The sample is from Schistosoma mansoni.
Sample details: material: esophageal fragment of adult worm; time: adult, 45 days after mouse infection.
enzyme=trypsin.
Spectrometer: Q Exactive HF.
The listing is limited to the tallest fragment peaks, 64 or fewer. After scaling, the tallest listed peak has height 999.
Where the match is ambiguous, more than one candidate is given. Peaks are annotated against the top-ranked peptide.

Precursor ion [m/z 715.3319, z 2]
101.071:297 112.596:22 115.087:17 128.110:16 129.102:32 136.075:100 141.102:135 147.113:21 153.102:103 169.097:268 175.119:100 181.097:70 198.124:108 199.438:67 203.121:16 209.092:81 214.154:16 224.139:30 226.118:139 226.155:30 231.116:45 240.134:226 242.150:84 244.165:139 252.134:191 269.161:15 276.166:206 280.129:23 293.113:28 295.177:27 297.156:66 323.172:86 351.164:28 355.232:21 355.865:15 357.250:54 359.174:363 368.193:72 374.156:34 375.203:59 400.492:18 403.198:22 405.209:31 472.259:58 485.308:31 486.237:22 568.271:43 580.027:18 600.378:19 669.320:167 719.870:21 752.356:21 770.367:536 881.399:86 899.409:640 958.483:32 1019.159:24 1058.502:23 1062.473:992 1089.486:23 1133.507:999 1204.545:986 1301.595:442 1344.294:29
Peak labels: 175.119 is y1 +R, 276.166 is y2 +T, 405.209 is y3 +E, 568.271 is y4 +Y, 669.320 is y5 +T, 770.367 is y6 +T, 899.409 is y7 +E, 1062.473 is y8 +Y, 1133.507 is y9 +A, 1204.545 is y10 +A, 1301.595 is y11 +P, 226.118 is b2 +(cam)-AP, 297.156 is b3 +A, 368.193 is b4 +A, 752.356 is y6-18, 881.399 is y7-18, 101.071 is a1, 198.124 is a2, 269.161 is a3, 141.102 is internal-PA-28, 169.097 is internal-PA, 240.134 is internal-PAA, 293.113 is internal-YE, 403.198 is internal-PAAY, 136.075 is Imm-Y
Best match: (cam)-APAAYETTYETR
Estimated probability: 60%
Other candidates: none